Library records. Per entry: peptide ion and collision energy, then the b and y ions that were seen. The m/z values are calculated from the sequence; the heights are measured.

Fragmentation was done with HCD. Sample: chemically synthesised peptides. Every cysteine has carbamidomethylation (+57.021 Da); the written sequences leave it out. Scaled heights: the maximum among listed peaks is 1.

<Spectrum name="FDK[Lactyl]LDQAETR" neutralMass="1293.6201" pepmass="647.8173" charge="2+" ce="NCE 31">
<moz>175.119 263.103 276.167 405.209 445.716 463.219 476.246 516.770 574.283 604.305 691.330 719.332 819.388 832.416 890.425 1019.468 1032.532 1147.559</moz>
<relInt>0.547 0.115 0.281 0.132 0.009 0.648 0.200 0.086 0.010 0.783 0.002 1.000 0.002 0.805 0.008 0.016 0.196 0.157</relInt>
<annotation>"y1" "b2" "y2" "y3" "b7 2+" "b3" "y4" "y8 2+" "y9 2+" "y5" "b5" "y6" "b6" "y7" "b7" "b8" "y8" "y9"</annotation>
</Spectrum>

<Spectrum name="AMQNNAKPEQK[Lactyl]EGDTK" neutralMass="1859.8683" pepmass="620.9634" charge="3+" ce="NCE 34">
<moz>147.113 203.085 248.160 549.251 552.264 616.312 765.873 829.903 1103.521</moz>
<relInt>0.241 0.206 0.525 0.152 0.113 0.132 0.302 0.149 1.000</relInt>
<annotation>"y1" "b2" "y2" "y5" "y9 2+" "y10 2+" "y13 2+" "y14 2+" "y9"</annotation>
</Spectrum>

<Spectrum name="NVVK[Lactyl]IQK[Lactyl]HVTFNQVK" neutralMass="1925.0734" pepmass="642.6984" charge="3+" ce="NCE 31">
<moz>147.113 214.119 246.181 313.187 368.703 374.240 486.767 488.283 513.303 586.825 635.351 646.372 650.854 707.396 719.906 736.399 754.446 807.454 835.467 856.988 972.526 1172.642 1190.689 1300.701 1413.785</moz>
<relInt>0.326 1.000 0.183 0.264 0.003 0.055 0.051 0.116 0.099 0.102 0.094 0.012 0.120 0.425 0.003 0.378 0.004 0.586 0.206 0.767 0.323 0.136 0.004 0.073 0.102</relInt>
<annotation>"y1" "b2" "y2" "b3" "y6 2+" "y3" "y8 2+" "y4" "b4" "y9 2+" "y5" "b10 2+" "y10 2+" "y11 2+" "b11 2+" "y6" "b6" "y12 2+" "y7" "y13 2+" "y8" "y9" "b9" "y10" "y11"</annotation>
</Spectrum>

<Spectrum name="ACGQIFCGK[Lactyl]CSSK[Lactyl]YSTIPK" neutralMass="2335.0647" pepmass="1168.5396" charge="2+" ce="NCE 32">
<moz>147.113 232.075 244.166 289.096 357.250 545.329 621.805 677.308 837.338 908.509 995.541 1082.573 1499.741</moz>
<relInt>0.134 0.008 1.000 0.189 0.097 0.080 0.066 0.085 0.022 0.028 0.072 0.119 0.050</relInt>
<annotation>"y1" "b2" "y2" "b3" "y3" "y5" "y10 2+" "b6" "b7" "y7" "y8" "y9" "y12"</annotation>
</Spectrum>

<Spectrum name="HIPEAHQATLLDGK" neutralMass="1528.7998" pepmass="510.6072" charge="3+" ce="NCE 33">
<moz>147.113 204.134 251.150 319.161 343.174 359.211 407.204 432.245 442.722 477.246 491.769 493.246 527.288 545.329 548.283 640.336 646.377 685.342 717.414 845.473 982.532 1053.569</moz>
<relInt>1.000 0.585 0.947 0.246 0.064 0.080 0.184 0.164 0.073 0.036 0.123 0.052 0.075 0.138 0.127 0.489 0.149 0.045 0.199 0.491 0.083 0.071</relInt>
<annotation>"y1" "y2" "b2" "y3" "b6 2+" "y7 2+" "b7 2+" "y4" "b8 2+" "b4" "y9 2+" "b9 2+" "y10 2+" "y5" "b5" "y12 2+" "y6" "b6" "y7" "y8" "y9" "y10"</annotation>
</Spectrum>

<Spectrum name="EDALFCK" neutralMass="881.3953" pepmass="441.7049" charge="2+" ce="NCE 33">
<moz>147.113 245.077 307.143 454.212 567.296 638.333 753.360</moz>
<relInt>0.490 0.147 1.000 0.763 0.171 0.183 0.064</relInt>
<annotation>"y1" "b2" "y2" "y3" "y4" "y5" "y6"</annotation>
</Spectrum>

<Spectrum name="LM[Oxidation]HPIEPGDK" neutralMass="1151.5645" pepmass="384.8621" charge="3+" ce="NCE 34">
<moz>147.113 208.611 262.140 319.161 378.200 398.186 416.214 495.238 503.737 545.257 608.323 658.341 737.365 755.393</moz>
<relInt>0.336 0.144 0.174 0.310 0.052 0.252 1.000 0.053 0.076 0.069 0.052 0.053 0.051 0.304</relInt>
<annotation>"y1" "y4 2+" "y2" "y3" "y7 2+" "b3" "y4" "b4" "b9 2+" "y5" "b5" "y6" "b6" "y7"</annotation>
</Spectrum>

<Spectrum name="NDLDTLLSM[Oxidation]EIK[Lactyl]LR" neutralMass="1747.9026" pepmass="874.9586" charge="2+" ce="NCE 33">
<moz>175.119 230.077 288.203 343.161 458.188 488.319 559.236 601.403 672.320 730.446 785.404 877.481 964.513 1077.597 1190.681 1291.729 1406.756</moz>
<relInt>0.846 0.879 0.336 0.779 0.335 0.470 0.313 0.216 0.171 0.370 0.076 0.152 0.934 1.000 0.229 0.184 0.389</relInt>
<annotation>"y1" "b2" "y2" "b3" "b4" "y3" "b5" "y4" "b6" "y5" "b7" "y6" "y7" "y8" "y9" "y10" "y11"</annotation>
</Spectrum>

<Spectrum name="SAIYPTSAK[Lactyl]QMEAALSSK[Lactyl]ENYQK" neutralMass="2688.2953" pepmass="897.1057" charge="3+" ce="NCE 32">
<moz>147.113 159.076 272.160 275.171 435.224 438.235 496.258 532.277 552.278 584.796 633.324 681.320 720.354 720.356 725.848 761.366 791.393 861.424 881.436 949.962 968.468 991.509 1055.500 1119.568 1126.541 1128.047 1168.584 1209.578 1239.622 1310.659 1379.651 1439.701 1450.688 1521.725 1570.742 1634.809 1698.800</moz>
<relInt>0.170 0.089 1.000 0.144 0.221 0.138 0.089 0.072 0.235 0.051 0.044 0.193 0.031 0.031 0.018 0.042 0.049 0.036 0.152 0.025 0.218 0.019 0.631 0.097 0.030 0.035 0.391 0.018 0.179 0.114 0.033 0.072 0.007 0.008 0.066 0.019 0.023</relInt>
<annotation>"y1" "b2" "b3" "y2" "b4" "y3" "b9 2+" "b5" "y4" "y9 2+" "b6" "y5" "y12 2+" "b7" "b13 2+" "b14 2+" "b8" "b16 2+" "y6" "y15 2+" "y7" "b9" "y8" "b10" "b20 2+" "y19 2+" "y9" "y20 2+" "y10" "y11" "b12" "y12" "b13" "b14" "y13" "b15" "y14"</annotation>
</Spectrum>

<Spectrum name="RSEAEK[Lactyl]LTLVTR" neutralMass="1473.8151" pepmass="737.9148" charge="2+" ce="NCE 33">
<moz>175.119 276.167 373.183 375.235 387.193 443.735 444.220 488.319 494.259 573.263 589.367 702.451 773.379 886.463 902.567 987.511 1031.609 1100.595 1102.647 1199.663 1231.689 1300.711 1318.721</moz>
<relInt>1.000 0.101 0.190 0.065 0.134 0.058 0.062 0.074 0.228 0.280 0.110 0.097 0.145 0.136 0.281 0.224 0.139 0.295 0.264 0.207 0.146 0.223 0.417</relInt>
<annotation>"y1" "y2" "b3" "y3" "b6 2+" "b7 2+" "b4" "y4" "b8 2+" "b5" "y5" "y6" "b6" "b7" "y7" "b8" "y8" "b9" "y9" "b10" "y10" "b11" "y11"</annotation>
</Spectrum>

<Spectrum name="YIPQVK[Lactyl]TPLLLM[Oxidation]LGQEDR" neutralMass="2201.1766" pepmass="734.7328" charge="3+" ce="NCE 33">
<moz>175.119 277.155 290.146 419.188 489.240 604.269 717.353 801.451 864.388 977.472 1090.556 1300.693</moz>
<relInt>0.491 0.094 0.129 0.107 0.152 1.000 0.833 0.130 0.419 0.306 0.157 0.163</relInt>
<annotation>"y1" "b2" "y2" "y3" "y8 2+" "y5" "y6" "b6" "y7" "y8" "y9" "y11"</annotation>
</Spectrum>

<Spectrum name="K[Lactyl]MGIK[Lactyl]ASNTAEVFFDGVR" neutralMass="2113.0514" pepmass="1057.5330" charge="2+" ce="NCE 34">
<moz>175.119 331.209 332.164 389.185 446.236 502.269 593.304 702.385 740.373 839.441 968.484 1039.521 1140.568 1254.611 1341.643 1412.680 1612.797 1782.902</moz>
<relInt>0.617 1.000 0.411 0.824 0.071 0.293 0.168 0.083 0.316 0.128 0.170 0.355 0.220 0.249 0.637 0.874 0.631 0.213</relInt>
<annotation>"y1" "y3" "b2" "b3" "y4" "b4" "y5" "b5" "y6" "y7" "y8" "y9" "y10" "y11" "y12" "y13" "y14" "y16"</annotation>
</Spectrum>

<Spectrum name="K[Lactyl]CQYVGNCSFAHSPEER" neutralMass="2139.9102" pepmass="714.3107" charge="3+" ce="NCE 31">
<moz>175.119 304.162 404.687 433.204 461.708 486.730 489.213 530.246 530.257 541.723 585.239 617.289 754.348 762.822 919.385 972.453 1059.485 1082.439 1390.580</moz>
<relInt>1.000 0.151 0.032 0.021 0.021 0.058 0.093 0.143 0.143 0.012 0.049 0.244 0.082 0.048 0.019 0.083 0.059 0.044 0.040</relInt>
<annotation>"y1" "y2" "b6 2+" "y3" "b7 2+" "y8 2+" "b3" "y9 2+" "y4" "b8 2+" "b9 2+" "y5" "y6" "b12 2+" "b15 2+" "y8" "y9" "b8" "y12"</annotation>
</Spectrum>

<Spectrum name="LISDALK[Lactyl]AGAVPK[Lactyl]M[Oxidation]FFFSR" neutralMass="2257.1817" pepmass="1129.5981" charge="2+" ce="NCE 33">
<moz>175.119 227.175 262.151 314.207 409.219 429.234 500.271 556.288 613.356 703.356 813.472 850.392 1147.560 1246.629 1317.666 1374.688 1445.725 1645.841</moz>
<relInt>0.261 0.177 0.076 0.240 0.146 0.117 0.688 0.110 0.072 0.071 0.095 0.062 1.000 0.152 0.101 0.527 0.554 0.203</relInt>
<annotation>"y1" "b2" "y2" "b3" "y3" "b4" "b5" "y4" "b6" "y5" "b7" "y6" "y8" "y9" "y10" "y11" "y12" "y13"</annotation>
</Spectrum>